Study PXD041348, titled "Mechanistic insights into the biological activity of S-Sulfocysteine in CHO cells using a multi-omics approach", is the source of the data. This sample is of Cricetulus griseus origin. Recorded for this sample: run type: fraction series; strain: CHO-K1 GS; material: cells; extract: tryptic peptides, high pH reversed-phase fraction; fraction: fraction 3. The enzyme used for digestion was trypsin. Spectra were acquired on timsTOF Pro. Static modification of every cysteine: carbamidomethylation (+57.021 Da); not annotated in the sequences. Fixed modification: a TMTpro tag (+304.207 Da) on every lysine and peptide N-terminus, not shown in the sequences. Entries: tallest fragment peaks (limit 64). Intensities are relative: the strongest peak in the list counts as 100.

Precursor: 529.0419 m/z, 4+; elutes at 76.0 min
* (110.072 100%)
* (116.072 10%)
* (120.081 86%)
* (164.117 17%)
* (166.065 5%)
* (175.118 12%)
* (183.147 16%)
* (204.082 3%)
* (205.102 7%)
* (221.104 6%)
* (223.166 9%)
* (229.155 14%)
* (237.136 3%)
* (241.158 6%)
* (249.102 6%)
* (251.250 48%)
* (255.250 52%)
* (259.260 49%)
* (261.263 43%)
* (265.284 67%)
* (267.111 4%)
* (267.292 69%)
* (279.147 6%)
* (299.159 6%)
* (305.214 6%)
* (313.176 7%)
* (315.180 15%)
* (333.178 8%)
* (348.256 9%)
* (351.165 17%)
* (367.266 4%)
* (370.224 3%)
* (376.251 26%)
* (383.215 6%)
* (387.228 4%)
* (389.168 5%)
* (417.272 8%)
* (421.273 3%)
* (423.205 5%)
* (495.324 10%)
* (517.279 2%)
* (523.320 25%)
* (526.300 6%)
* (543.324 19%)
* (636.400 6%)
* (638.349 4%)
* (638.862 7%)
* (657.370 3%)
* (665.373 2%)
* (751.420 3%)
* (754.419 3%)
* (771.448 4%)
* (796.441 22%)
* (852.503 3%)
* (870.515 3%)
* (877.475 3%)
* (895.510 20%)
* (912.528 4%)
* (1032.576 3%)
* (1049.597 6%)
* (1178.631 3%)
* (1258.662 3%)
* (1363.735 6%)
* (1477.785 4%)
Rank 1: AFLDSPEHVNRPISAR
Conf.: 99%
Molecular formula: C87[13C]7H150N26[15N]2O27 | Theoretical neutral mass: 2112.1401 Da | Precursor mass error: -0.7 ppm | Share of listed intensity explained: 41% | Bonds covered: 10 of 15 | Order not shown by the fragments: V9-R11, P12-A15
Fragment ions: 110.072 (imm H); 120.081 (imm F); 376.251 (b1); 523.320 (b2); 796.441 (y7-NH3); 895.510 (y8-NH3); 543.324 (y5); 315.180 (y3-H2O); 175.118 (y1); 495.324 (a2); 348.256 (a1); 636.400 (b3); 526.300 (y5-NH3); 1049.597 (y9); 305.214 (cleaved tag); 912.528 (y8); 638.349 (y11++); 1178.631 (y10); 237.136 (int(HV)); 751.420 (b4); 1258.662 (y11-NH3); 1032.576 (y9-NH3)